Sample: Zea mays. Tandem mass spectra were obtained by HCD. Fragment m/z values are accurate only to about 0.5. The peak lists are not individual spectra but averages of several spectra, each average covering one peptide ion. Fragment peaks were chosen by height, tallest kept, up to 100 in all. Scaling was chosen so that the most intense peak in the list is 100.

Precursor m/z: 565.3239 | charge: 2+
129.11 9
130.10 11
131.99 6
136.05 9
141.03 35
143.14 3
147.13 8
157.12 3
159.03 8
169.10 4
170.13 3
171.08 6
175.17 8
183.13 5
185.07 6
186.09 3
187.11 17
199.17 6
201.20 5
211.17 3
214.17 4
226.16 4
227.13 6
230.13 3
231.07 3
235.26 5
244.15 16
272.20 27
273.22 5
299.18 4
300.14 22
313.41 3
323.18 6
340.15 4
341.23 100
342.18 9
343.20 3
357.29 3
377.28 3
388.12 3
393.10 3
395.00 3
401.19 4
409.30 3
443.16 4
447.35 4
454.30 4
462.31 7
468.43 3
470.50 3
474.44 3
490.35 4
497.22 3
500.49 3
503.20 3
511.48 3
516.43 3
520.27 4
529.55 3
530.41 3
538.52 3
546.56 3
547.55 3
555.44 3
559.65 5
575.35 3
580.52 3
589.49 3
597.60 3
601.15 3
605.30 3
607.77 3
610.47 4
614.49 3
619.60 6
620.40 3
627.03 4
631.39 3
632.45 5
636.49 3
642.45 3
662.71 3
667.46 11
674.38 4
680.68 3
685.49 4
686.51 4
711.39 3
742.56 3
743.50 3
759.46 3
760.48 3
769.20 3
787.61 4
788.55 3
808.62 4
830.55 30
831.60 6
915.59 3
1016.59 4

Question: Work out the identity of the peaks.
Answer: {"147.13": "y_1 +K", "244.15": "y_2 +P", "341.23": "y_3 +P", "454.30": "y_4 +I", "610.47": "y_6 +VG", "667.46": "y_7 +G", "830.55": "y_8 +Y", "1016.59": "y_9 +W", "300.14": "b_2 +LW", "520.27": "b_4 +YG", "129.11": "y_1-H2O", "130.10": "y_1-NH3", "226.16": "y_2-H2O", "227.13": "y_2-NH3", "323.18": "y_3-H2O", "272.20": "a_2", "136.05": "imm. Y", "159.03": "imm. W", "831.60": "y_8 iso1"}

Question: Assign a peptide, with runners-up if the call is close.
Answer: LWYGVGIPPK
ID confidence: very high, 99%

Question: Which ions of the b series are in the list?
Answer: b2 and b4.